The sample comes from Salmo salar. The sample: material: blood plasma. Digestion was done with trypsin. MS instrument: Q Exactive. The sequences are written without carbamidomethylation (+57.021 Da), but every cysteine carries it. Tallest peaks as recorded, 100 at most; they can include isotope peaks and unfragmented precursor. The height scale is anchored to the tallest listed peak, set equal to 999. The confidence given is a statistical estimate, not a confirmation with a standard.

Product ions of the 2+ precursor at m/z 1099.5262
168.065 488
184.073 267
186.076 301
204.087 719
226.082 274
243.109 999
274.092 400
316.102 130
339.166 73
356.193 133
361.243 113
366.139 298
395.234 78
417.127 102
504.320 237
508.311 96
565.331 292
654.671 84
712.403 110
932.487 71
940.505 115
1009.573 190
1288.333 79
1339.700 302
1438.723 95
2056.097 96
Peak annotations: 361.24 (y3 +LTK), 508.31 (y4 +F), 565.33 (y5 +G), 712.40 (y6 +F), 940.51 (y8 +DL), 1339.70 (y12), 243.11 (b2 +NQ), 356.19 (b3 +I), 226.08 (b2-NH3), 339.17 (b3-NH3)
Putative peptide: NQIDECVGNLDDLFGFLTK [fairly high]
PTMs: only the fixed ones
Calculated mass: 2197.0361 Da
Precursor error: +0.8 ppm
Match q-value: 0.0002
Measured neutral mass: 2197.038 Da
Cleavage: one end was not made by the enzyme